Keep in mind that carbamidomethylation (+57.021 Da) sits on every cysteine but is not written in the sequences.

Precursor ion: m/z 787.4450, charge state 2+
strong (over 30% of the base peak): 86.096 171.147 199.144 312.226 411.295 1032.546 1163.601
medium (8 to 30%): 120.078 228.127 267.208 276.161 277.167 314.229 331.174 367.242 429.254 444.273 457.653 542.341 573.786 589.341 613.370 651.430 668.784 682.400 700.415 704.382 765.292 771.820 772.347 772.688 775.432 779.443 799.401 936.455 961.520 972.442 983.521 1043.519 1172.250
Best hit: VVLVMASVADTLVEK
Certainty: high, 99%
Modifications: none
Molecular formula: C70H124N16O22S
Explained intensity: 56%
Bond coverage: 8 of 14
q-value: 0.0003
Precursor neutral mass: 1572.875 Da
Residues the ladder does not order: D10-K15
Marked peaks: 704.382 [y6]; 775.432 [y7]; 961.520 [y9]; 1032.546 [y10]; 1163.601 [y11]; 199.144 [b2]; 312.226 [b3]; 411.295 [b4]; 542.341 [b5]; 613.370 [b6]; 700.415 [b7]; 573.786 [y11-NH3²⁺]; 682.400 [b7-H2O]; 171.147 [a2]; 86.096 [imm. L/I]

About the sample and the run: In terms of species, the sample is from Morus alba. Recorded for this sample: material: suspension culture cells; extract: total protein, phenol extraction, tryptic digest; treatment: control (unelicited); time: 72 h. Protease: trypsin. How were the spectra acquired? On 6550 iFunnel Q-TOF LC/MS, using CID.